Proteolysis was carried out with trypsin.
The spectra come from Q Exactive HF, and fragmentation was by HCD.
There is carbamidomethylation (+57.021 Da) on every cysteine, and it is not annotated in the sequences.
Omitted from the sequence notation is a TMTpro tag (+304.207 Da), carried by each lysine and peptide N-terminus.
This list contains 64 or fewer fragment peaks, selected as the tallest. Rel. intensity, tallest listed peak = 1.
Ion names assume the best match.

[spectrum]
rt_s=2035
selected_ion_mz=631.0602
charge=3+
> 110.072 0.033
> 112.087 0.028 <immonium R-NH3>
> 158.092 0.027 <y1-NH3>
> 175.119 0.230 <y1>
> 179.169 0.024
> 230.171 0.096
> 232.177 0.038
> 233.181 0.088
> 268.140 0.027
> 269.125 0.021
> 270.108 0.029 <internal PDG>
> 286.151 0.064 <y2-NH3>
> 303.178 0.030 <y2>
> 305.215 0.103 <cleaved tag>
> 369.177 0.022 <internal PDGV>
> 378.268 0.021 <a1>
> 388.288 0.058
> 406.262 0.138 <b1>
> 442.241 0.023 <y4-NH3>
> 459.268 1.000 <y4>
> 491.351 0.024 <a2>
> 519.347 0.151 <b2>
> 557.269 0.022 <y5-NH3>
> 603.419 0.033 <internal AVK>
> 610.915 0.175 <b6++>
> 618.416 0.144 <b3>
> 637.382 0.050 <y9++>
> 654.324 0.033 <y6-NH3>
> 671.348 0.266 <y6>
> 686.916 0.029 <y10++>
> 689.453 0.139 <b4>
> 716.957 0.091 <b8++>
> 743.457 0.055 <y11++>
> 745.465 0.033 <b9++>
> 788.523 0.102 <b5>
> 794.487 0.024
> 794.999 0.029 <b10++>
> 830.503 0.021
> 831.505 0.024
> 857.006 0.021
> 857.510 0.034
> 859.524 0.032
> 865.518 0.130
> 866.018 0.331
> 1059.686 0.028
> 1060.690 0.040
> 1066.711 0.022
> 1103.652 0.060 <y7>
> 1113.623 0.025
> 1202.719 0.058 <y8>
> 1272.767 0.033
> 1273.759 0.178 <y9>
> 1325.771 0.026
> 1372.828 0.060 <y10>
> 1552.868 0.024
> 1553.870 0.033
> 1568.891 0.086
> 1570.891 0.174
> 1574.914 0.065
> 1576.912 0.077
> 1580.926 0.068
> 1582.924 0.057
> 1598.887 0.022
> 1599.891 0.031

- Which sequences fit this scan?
  TLVAVKPDGVQR, 99%

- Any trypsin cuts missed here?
  Missed cleavages: none.

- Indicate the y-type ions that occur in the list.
  y1, y2, y4, y6, y7, y8, y9, y10 and y11.

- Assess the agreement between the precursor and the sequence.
  The error is +2.1 ppm, given a calculated m/z of 631.0589.

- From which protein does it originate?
  Nucleoside diphosphate kinase, mitochondrial (NME4, O00746), residues 40 to 51.